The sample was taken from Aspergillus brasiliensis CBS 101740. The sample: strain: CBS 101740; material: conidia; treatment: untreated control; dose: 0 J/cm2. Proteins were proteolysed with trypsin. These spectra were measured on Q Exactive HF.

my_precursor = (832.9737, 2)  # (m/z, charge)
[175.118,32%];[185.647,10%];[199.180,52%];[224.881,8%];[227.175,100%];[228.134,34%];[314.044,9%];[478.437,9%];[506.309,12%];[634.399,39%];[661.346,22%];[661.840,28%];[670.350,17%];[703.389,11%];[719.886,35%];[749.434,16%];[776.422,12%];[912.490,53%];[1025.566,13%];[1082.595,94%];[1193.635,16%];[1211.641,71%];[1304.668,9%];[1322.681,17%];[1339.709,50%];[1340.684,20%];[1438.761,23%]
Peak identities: [(175.118, "y1"), (199.180, "a2"), (227.175, "b2"), (228.134, "int VQ"), (506.309, "y4"), (634.399, "y5"), (661.346, "y11-H2O^2"), (661.840, "y11-NH3^2"), (670.350, "y11^2"), (719.886, "y12^2"), (749.434, "y6"), (776.422, "y13^2"), (912.490, "y7"), (1025.566, "y8"), (1082.595, "y9"), (1193.635, "y10-H2O"), (1211.641, "y10"), (1322.681, "y11-NH3"), (1339.709, "y11"), (1438.761, "y12")]
Possible identities:
#1 ILVQEGIYDKFIAR (almost certain, 99%)
PTMs: none
Chemical formula: C78H125N19O21
Monoisotopic mass: 1663.9297 Da
Share of listed intensity explained: 91%
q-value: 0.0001
Protein's organism: Aspergillus brasiliensis
Observed mass: 1663.933 Da
Order not fixed by the main ion series: F11-A13